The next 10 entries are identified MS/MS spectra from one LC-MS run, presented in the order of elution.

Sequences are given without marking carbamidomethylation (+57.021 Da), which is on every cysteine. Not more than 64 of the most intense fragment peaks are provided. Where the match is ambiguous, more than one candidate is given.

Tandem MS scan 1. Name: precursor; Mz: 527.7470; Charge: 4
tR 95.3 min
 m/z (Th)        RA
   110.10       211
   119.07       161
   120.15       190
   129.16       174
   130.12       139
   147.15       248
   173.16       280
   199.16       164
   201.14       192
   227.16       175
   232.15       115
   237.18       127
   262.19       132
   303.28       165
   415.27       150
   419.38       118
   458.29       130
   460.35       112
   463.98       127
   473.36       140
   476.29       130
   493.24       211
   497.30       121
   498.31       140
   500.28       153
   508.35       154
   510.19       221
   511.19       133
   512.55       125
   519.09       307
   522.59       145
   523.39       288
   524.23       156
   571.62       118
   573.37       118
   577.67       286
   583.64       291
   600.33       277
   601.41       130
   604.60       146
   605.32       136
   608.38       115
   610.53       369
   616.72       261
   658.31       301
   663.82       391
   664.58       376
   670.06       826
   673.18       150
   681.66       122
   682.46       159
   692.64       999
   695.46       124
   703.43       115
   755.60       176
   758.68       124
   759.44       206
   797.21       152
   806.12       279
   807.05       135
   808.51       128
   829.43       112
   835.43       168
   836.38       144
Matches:
- TCVHTFFDHQDQVW[Trp->Kynurenin]GVK | 0.90
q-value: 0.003
Ions assigned:
* 147.15 = y1
* 303.28 = y3
* 493.24 = y4
* 835.43 = y7
* 608.38 = y10^2+
* 755.60 = y12^2+
* 806.12 = y13^2+
* 670.06 = y16^3+
* 262.19 = b2
* 498.31 = b4
* 573.37 = b9^2+
* 808.51 = b13^2+
* 476.29 = y4-NH3
* 523.39 = precursor-H2O^4+
* 110.10 = imm. H
* 120.15 = imm. F

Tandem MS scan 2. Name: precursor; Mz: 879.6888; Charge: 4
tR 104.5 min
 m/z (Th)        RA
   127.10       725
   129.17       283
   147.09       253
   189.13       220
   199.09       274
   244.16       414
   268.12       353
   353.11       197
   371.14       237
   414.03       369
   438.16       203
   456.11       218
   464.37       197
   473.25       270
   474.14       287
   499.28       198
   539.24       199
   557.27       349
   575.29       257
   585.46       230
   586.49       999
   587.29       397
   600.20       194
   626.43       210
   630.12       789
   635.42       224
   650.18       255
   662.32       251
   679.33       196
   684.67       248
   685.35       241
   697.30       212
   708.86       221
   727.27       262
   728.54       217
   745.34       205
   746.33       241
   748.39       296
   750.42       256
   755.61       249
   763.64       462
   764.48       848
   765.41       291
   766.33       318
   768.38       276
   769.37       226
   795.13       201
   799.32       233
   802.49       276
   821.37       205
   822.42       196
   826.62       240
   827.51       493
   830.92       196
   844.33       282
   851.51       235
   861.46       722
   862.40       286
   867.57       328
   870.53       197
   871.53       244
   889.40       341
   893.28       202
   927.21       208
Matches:
- STPSTSTTPTATQPTSLGQLAVQSPGQSNQTTNPK picked at isotope +2 | 0.85
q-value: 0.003
Ions assigned:
* 147.09 = y1
* 244.16 = y2
* 802.49 = y7
* 889.40 = y8
* 586.49 = y11^2+
* 630.12 = y12^2+
* 189.13 = b2
* 474.14 = b5
* 662.32 = b7
* 129.17 = y1-H2O
* 268.12 = b3-H2O
* 745.34 = b8-H2O

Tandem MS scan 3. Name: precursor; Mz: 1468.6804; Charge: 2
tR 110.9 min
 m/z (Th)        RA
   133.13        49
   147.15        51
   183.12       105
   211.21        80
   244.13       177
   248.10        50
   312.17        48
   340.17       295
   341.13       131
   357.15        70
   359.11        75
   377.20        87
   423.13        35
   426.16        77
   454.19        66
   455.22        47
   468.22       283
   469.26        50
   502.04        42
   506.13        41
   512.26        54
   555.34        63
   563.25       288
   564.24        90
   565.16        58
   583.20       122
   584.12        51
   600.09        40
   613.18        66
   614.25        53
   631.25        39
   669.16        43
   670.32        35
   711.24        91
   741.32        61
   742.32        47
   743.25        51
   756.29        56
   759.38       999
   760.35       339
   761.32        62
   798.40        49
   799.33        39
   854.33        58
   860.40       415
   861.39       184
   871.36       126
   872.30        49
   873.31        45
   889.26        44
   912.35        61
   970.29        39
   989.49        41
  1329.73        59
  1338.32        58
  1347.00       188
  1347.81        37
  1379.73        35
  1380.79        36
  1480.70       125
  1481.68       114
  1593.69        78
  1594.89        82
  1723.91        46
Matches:
- DQPLEQSNSDVEITTTTSETPVGEETK picked at isotope +1 | 0.98
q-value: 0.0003
Ions assigned:
* 147.15 = y1
* 248.10 = y2
* 377.20 = y3
* 506.13 = y4
* 563.25 = y5
* 759.38 = y7
* 860.40 = y8
* 989.49 = y9
* 1379.73 = y13
* 1480.70 = y14
* 1593.69 = y15
* 1347.00 = y25^2+
* 244.13 = b2
* 341.13 = b3
* 454.19 = b4
* 583.20 = b5
* 711.24 = b6
* 798.40 = b7
* 912.35 = b8
* 359.11 = y3-H2O
* 741.32 = y7-H2O
* 426.16 = a4
* 555.34 = a5
* 564.24 = y5 iso1
* 584.12 = b5 iso1
* 760.35 = y7 iso1
* 861.39 = y8 iso1
* 1380.79 = y13 iso1
* 1481.68 = y14 iso1
* 1594.89 = y15 iso1

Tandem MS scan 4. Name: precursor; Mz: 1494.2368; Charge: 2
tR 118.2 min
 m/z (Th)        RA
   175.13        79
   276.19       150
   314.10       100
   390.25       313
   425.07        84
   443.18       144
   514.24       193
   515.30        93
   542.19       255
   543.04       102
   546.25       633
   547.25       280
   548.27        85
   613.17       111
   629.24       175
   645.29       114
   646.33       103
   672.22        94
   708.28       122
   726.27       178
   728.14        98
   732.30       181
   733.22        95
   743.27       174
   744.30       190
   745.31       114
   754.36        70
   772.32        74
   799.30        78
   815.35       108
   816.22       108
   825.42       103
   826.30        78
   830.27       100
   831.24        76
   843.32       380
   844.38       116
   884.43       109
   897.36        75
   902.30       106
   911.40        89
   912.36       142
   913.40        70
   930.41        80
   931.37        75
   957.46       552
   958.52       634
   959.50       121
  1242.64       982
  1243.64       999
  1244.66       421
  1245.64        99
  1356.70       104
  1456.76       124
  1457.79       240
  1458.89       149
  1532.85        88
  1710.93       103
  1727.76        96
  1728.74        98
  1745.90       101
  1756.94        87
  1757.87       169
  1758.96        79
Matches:
- TEAPESEVSNSVSNVTIPSTPQSVGVNTR picked at isotope +1 | 0.85
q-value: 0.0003
Ions assigned:
* 175.13 = y1
* 276.19 = y2
* 390.25 = y3
* 546.25 = y5
* 645.29 = y6
* 732.30 = y7
* 957.46 = y9
* 1242.64 = y12
* 1456.76 = y14
* 1756.94 = y17
* 744.30 = b7
* 843.32 = b8
* 930.41 = b9
* 726.27 = b7-H2O
* 825.42 = b8-H2O
* 912.36 = b9-H2O
* 1727.76 = b17-NH3
* 815.35 = a8
* 902.30 = a9
* 547.25 = y5 iso1
* 733.22 = y7 iso1
* 745.31 = b7 iso1
* 844.38 = b8 iso1
* 1728.74 = b17-NH3 iso1

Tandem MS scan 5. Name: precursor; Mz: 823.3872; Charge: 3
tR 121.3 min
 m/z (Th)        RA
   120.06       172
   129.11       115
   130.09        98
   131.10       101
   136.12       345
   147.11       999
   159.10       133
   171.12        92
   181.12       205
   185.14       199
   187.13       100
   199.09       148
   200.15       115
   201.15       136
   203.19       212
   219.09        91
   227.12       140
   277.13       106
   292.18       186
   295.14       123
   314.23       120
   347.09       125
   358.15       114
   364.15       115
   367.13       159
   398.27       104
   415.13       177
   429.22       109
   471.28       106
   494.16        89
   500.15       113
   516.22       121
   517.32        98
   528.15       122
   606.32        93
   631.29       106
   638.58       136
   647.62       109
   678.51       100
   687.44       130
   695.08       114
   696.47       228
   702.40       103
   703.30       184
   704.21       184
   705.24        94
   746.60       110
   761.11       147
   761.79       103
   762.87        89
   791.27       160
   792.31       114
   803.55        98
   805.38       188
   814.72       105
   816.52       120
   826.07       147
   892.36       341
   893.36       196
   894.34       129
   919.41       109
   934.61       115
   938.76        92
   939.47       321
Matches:
- DNQGILYEAAPTSTLTCDSGPQK picked at isotope +2 | 0.99
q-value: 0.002
Ions assigned:
* 147.11 = y1
* 429.22 = y4
* 516.22 = y5
* 631.29 = y6
* 791.27 = y7
* 892.36 = y8
* 696.47 = y13^2+
* 358.15 = b3
* 415.13 = b4
* 528.15 = b5
* 136.12 = imm. Y
* 893.36 = y8 iso1

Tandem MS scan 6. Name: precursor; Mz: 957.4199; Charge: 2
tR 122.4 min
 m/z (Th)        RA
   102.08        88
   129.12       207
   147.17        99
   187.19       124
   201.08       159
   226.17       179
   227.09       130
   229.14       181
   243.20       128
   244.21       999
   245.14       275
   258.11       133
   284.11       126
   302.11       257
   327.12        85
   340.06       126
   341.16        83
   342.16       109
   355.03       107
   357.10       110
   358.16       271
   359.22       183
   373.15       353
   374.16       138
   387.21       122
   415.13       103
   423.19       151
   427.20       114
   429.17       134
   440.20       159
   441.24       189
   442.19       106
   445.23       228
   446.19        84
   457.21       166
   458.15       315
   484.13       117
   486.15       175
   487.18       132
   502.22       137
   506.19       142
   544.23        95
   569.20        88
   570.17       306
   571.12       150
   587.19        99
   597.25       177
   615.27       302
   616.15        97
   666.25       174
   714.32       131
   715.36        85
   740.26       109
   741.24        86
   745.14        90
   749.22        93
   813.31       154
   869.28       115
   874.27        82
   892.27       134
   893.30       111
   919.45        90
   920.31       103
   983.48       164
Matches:
- AGEDLEVSEGLM[Oxidation]CFDPK picked at isotope +1 | 0.99
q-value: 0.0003
Ions assigned:
* 147.17 = y1
* 244.21 = y2
* 359.22 = y3
* 506.19 = y4
* 666.25 = y5
* 813.31 = y6
* 983.48 = y8
* 129.12 = b2
* 258.11 = b3
* 373.15 = b4
* 486.15 = b5
* 615.27 = b6
* 714.32 = b7
* 226.17 = y2-H2O
* 342.16 = y3-NH3
* 597.25 = b6-H2O
* 458.15 = a5
* 587.19 = a6
* 616.15 = b6 iso1

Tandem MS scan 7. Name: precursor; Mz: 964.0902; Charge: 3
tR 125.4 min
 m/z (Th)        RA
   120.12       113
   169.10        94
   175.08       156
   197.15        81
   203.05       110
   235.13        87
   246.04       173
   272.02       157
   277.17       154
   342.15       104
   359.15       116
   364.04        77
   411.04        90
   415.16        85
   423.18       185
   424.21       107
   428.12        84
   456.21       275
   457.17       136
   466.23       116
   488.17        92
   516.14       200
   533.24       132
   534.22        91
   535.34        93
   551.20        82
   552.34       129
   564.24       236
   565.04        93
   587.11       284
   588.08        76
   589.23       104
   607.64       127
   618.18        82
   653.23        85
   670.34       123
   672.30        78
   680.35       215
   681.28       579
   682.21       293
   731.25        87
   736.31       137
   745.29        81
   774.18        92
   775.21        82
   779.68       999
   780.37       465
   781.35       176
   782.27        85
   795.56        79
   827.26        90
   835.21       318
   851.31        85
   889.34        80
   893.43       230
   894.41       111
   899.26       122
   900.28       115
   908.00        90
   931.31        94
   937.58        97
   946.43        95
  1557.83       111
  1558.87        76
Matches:
- DSSSEM[Oxidation]FCDQEPVFSPHLVSQGSFR picked at isotope +1 | 0.99
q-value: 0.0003
Ions assigned:
* 175.08 = y1
* 466.23 = y4
* 681.28 = y6
* 780.37 = y7
* 893.43 = y8
* 564.24 = y10^2+
* 731.25 = y13^2+
* 1557.83 = y14
* 779.68 = y14^2+
* 908.00 = y16^2+
* 795.56 = y20^3+
* 203.05 = b2
* 653.23 = b6
* 672.30 = y12-H2O^2+
* 835.21 = y15-H2O^2+
* 272.02 = b3-H2O
* 359.15 = b4-H2O
* 488.17 = b5-H2O
* 120.12 = imm. F
* 682.21 = y6 iso1
* 781.35 = y7 iso1
* 894.41 = y8 iso1
* 1558.87 = y14 iso1

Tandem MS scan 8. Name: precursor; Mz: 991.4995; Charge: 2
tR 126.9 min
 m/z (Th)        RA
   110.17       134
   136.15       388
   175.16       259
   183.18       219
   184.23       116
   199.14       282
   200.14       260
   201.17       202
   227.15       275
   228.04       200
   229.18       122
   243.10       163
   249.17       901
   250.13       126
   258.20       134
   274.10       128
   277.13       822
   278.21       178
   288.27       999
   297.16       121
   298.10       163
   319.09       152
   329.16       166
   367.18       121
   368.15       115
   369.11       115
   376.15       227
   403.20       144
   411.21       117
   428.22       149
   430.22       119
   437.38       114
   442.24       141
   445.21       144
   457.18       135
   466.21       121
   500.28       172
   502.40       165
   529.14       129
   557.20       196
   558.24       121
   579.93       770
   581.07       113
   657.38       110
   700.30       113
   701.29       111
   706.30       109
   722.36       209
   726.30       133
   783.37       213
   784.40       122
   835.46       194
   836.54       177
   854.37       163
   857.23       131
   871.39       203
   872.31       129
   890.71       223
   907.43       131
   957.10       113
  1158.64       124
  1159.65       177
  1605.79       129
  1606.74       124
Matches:
- YIVSSGSEPPELGYVDIR picked at isotope +1 | 0.99
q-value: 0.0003
Ions assigned:
* 175.16 = y1
* 288.27 = y2
* 403.20 = y3
* 502.40 = y4
* 722.36 = y6
* 835.46 = y7
* 1158.64 = y10
* 579.93 = y10^2+
* 1605.79 = y15
* 277.13 = b2
* 376.15 = b3
* 445.21 = b4-H2O
* 249.17 = a2
* 1606.74 = y15 iso1

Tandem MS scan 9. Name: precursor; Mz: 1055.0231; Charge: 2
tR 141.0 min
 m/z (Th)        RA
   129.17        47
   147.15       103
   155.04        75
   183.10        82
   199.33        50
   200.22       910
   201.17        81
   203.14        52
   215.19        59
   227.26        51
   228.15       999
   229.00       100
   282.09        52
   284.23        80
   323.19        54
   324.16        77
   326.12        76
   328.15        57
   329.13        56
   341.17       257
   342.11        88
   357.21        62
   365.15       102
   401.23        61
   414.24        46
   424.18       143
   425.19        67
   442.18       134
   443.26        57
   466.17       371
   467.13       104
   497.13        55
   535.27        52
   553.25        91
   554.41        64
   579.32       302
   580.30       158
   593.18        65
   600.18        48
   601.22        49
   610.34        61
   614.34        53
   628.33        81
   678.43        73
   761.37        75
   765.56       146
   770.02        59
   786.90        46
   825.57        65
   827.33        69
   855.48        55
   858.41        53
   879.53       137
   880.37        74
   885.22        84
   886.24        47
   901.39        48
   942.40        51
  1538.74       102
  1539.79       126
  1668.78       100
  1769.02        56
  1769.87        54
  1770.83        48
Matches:
- NIITEGN[Deamidated]GTESLNSVITSMK | 0.90
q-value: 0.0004
Ions assigned:
* 147.15 = y1
* 365.15 = y3
* 466.17 = y4
* 579.32 = y5
* 678.43 = y6
* 765.56 = y7
* 879.53 = y8
* 1538.74 = y15
* 770.02 = y15^2+
* 885.22 = y17^2+
* 228.15 = b2
* 341.17 = b3
* 442.18 = b4
* 628.33 = b6
* 901.39 = b9
* 129.17 = y1-H2O
* 825.57 = y16-H2O^2+
* 323.19 = b3-H2O
* 324.16 = b3-NH3
* 424.18 = b4-H2O
* 553.25 = b5-H2O
* 610.34 = b6-H2O
* 200.22 = a2
* 414.24 = a4
* 467.13 = y4 iso1
* 880.37 = y8 iso1

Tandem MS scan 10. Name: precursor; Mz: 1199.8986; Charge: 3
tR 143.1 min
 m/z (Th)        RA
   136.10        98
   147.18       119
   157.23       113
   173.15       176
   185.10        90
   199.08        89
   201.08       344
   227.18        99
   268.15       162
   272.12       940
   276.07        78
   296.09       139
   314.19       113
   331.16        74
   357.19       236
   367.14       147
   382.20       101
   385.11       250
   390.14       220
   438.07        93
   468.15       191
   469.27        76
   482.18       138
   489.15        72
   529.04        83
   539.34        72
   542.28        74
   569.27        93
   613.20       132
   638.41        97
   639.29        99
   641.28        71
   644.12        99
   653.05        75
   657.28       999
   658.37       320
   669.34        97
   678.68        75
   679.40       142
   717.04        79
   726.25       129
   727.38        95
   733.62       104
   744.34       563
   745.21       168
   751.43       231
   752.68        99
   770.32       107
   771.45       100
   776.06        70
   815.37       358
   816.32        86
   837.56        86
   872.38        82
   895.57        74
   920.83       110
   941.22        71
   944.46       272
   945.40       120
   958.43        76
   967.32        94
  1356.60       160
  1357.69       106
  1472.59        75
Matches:
- SIAIPLGVTTSDTSYSDMAAGSDPESVEASPAVNEK picked at isotope +1 | 0.90
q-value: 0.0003
Ions assigned:
* 147.18 = y1
* 276.07 = y2
* 390.14 = y3
* 489.15 = y4
* 657.28 = y6
* 744.34 = y7
* 815.37 = y8
* 944.46 = y9
* 1356.60 = y13
* 678.68 = y13^2+
* 201.08 = b2
* 272.12 = b3
* 385.11 = b4
* 482.18 = b5
* 751.43 = b8
* 920.83 = b18^2+
* 542.28 = y5-H2O
* 639.29 = y6-H2O
* 726.25 = y7-H2O
* 367.14 = b4-H2O
* 173.15 = a2
* 357.19 = a4
* 136.10 = imm. Y
* 658.37 = y6 iso1
* 745.21 = y7 iso1
* 816.32 = y8 iso1
* 945.40 = y9 iso1
* 1357.69 = y13 iso1

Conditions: Protease: trypsin. The peptide ions were fragmented by HCD. MS2 resolution: low (0.5 m/z tolerance).